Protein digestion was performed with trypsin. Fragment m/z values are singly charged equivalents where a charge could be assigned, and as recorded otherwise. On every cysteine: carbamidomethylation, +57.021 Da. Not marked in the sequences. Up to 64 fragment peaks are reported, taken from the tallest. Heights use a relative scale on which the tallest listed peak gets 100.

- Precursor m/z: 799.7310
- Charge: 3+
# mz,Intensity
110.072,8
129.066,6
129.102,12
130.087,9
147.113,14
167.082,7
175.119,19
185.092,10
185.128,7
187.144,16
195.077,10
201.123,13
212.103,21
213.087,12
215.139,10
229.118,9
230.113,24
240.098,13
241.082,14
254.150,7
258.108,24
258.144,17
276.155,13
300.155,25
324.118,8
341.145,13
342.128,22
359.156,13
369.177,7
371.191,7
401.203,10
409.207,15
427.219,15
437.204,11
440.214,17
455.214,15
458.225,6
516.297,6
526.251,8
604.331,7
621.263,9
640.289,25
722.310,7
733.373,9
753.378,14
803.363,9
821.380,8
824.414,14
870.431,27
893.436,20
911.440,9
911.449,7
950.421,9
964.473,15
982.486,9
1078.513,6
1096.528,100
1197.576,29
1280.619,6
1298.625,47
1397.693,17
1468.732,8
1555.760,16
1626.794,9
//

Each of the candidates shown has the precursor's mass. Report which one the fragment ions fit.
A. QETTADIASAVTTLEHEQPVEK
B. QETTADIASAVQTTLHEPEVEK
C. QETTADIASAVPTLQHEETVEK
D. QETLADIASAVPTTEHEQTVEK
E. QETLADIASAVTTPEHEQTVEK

The answer is E, QETLADIASAVTTPEHEQTVEK. Matches among the b and y ions: 4 for A, 4 for B, 4 for C, 12 for D and 14 for E.

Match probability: 0.99
Annotation:
- imm. H, 110.072
- y1-H2O, 129.102
- y1-NH3, 130.087
- y1, 147.113
- int LA, 185.128
- int TL-CO, 187.144
- int VT, 201.123
- int TL, 215.139
- int DI, 229.118
- a2, 230.113
- b2-H2O, 240.098
- b2-NH3, 241.082
- b2, 258.108
- y2-H2O, 258.144
- y2, 276.155
- int LAD, 300.155
- b3-H2O, 341.145
- b3-NH3, 342.128
- b3, 359.156
- int ADIA, 371.191
- int TLAD, 401.203
- b4-NH3, 455.214
- int EQTV, 458.225
- b5-NH3, 526.251
- y5, 604.331
- int PEHEQ, 621.263
- b6-H2O, 640.289
- int PEHEQT, 722.310
- y6, 733.373
- b7-H2O, 753.378
- b8-H2O, 824.414
- y7, 870.431
- b9-H2O, 911.449
- b10-H2O, 982.486
- y9-H2O, 1078.513
- y9, 1096.528
- y10, 1197.576
- y11-H2O, 1280.619
- y11, 1298.625
- y12, 1397.693
- y13, 1468.732
- y14, 1555.760
- y15, 1626.794